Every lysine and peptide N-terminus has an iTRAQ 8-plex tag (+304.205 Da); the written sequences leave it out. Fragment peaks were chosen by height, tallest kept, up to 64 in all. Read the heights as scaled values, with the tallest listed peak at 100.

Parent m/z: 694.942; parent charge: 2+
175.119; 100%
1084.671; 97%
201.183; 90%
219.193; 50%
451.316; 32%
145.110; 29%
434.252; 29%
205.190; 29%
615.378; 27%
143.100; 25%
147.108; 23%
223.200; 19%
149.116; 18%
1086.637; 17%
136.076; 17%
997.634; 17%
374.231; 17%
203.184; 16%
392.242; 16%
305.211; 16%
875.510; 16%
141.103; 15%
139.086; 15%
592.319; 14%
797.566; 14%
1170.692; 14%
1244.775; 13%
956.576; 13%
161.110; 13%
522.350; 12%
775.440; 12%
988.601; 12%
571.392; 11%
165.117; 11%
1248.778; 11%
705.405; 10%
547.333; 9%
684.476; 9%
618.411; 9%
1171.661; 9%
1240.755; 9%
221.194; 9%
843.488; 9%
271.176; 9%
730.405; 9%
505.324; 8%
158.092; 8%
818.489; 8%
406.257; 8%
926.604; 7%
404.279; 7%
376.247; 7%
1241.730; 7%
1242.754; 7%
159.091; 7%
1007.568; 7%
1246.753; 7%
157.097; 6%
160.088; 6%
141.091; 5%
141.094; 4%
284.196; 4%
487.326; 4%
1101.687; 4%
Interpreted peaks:
158.092 y1-NH3+
175.119 y1+
271.176 y2-NH3+
284.196 int. ILG
305.211 tag ion
392.242 b1+
571.392 y5+
592.319 b3+
684.476 y6+
705.405 b4+
797.566 y7+
818.489 b5+
875.510 b6+
926.604 y8+
988.601 b7+
997.634 y9+
1101.687 b8+
What it could be:
1. SAEILGLLLR, probability 99%
Bond coverage: 9 of 9; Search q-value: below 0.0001; Protein's organism: Acanthochromis polyacanthus; Residues the ladder does not order: none
Looks chimeric with: EIIDLVLDR, 2+, precursor 695.41. Ions: y5+ 615.378, y6+ 730.405, y7+ 843.488, y8+ 956.576

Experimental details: Derived from Acanthochromis polyacanthus. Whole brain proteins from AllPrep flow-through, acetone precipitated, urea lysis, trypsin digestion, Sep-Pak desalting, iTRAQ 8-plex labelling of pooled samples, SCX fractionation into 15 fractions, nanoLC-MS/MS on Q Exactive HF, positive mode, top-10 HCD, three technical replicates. The sample: material: whole brain; time: juvenile, 5 weeks old; extract: protein, tryptic peptides, SCX fractionated; mixed channels: control and elevated CO2 (short-term, long-term, inter-generational) for sensitive and tolerant parental phenotypes. The digest was prepared with trypsin. Acquisition was done on Q Exactive HF.